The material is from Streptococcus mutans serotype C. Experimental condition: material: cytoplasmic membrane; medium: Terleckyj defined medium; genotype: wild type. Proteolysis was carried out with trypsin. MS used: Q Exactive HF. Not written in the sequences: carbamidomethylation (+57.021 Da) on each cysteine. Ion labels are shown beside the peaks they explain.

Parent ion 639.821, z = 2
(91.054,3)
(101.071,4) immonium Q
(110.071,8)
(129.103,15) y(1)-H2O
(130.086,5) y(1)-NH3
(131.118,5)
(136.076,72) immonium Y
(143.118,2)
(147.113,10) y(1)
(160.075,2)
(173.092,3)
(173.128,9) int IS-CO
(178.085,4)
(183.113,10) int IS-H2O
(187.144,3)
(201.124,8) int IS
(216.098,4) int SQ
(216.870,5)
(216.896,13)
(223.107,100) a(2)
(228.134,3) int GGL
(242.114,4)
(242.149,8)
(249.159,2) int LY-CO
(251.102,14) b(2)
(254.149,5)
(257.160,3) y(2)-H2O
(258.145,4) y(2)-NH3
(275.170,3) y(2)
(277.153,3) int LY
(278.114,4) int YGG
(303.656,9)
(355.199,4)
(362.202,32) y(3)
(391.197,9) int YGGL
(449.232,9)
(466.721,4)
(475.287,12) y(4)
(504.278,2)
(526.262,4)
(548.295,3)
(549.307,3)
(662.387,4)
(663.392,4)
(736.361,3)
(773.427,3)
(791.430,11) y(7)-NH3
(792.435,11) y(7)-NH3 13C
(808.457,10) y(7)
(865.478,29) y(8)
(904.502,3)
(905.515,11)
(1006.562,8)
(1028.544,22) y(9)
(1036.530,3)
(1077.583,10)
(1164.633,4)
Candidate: SYYGGLYISQK, probability 0.99
Explained intensity: 72%
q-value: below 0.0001
Taxon: Streptococcus mutans
Measured neutral mass: 1277.627 Da